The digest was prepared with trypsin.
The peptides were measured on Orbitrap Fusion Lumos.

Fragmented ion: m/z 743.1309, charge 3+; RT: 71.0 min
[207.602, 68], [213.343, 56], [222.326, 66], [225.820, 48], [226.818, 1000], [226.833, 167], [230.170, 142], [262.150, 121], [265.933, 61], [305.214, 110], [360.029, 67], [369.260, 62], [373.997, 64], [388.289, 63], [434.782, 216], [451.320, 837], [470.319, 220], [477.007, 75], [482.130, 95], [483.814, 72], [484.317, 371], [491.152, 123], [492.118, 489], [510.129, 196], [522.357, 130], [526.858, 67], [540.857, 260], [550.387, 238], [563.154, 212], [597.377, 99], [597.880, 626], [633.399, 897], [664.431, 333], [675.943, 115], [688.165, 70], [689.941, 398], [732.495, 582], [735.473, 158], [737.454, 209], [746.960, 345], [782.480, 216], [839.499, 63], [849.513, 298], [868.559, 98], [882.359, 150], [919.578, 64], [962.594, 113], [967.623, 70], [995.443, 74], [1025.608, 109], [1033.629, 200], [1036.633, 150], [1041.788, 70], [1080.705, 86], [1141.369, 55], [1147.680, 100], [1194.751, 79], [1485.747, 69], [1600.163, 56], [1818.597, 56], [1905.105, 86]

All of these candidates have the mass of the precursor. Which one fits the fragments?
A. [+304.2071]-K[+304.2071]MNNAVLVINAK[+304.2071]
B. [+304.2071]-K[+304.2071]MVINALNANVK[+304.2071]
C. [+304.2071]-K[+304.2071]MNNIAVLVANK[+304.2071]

Choose B, [+304.2071]-K[+304.2071]MVINALNANVK[+304.2071]. Count of matched b and y ions: 5 for A, 22 for B and 6 for C.

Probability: 0.99
Marked peaks: 633.399 -> b6^2; 451.320 -> y1; 597.880 -> b5^2; 689.941 -> b7^2; 484.317 -> b3^2; 746.960 -> b8^2; 664.431 -> y3; 849.513 -> y5; 540.857 -> b4^2; 550.387 -> y2; 782.480 -> b9^2; 434.782 -> b2^2; 737.454 -> parent-NH3^3; 1033.629 -> y7; 735.473 -> y4; 962.594 -> y6; 305.214 -> cleaved tag; 1147.680 -> y8; 868.559 -> b2; 1080.705 -> b4; 1194.751 -> b5; 967.623 -> b3; 839.499 -> b10^2; 369.260 -> b1^2